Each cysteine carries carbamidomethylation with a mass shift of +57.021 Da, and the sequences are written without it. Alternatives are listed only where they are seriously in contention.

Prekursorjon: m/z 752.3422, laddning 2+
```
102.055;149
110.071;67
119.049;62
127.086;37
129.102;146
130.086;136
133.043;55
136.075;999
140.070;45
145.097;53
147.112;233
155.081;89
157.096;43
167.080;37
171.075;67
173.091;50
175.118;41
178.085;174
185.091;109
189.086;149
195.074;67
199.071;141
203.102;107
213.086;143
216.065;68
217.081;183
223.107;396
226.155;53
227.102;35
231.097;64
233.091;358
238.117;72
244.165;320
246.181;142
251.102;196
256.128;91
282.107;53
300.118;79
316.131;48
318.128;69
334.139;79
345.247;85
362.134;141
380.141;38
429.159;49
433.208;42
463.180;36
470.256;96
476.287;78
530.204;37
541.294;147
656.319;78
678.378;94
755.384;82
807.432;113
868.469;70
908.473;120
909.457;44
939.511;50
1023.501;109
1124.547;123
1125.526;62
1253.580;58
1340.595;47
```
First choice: YSETDTETTMVVK (high, 99%)
Molecular formula: C63H102N14O26S
Cleavages seen: 10 of 12
Fragment matches: immonium E = 102.055; y1-H2O = 129.102; y1-NH3 = 130.086; immonium Y = 136.075; y1 = 147.112; internal TT-H2O = 185.091; internal SE-CO = 189.086; internal SE-H2O = 199.071; internal TT = 203.102; internal ET-H2O = 213.086; internal SE = 217.081; a2 = 223.107; internal ET = 231.097; b2-H2O = 233.091; y2 = 246.181; b2 = 251.102; internal SET-H2O = 300.118; internal TTM-H2O = 316.131; internal SET = 318.128; internal TTM = 334.139; y3 = 345.247; b3-H2O = 362.134; b3 = 380.141; internal TTMV = 433.208; b4-H2O = 463.180; y4 = 476.287; y6 = 678.378; y7 = 807.432; y8 = 908.473; y9 = 1023.501; y10 = 1124.547; y11 = 1253.580

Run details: Digested with trypsin. The instrument in this experiment was Q Exactive; ions were fragmented by HCD.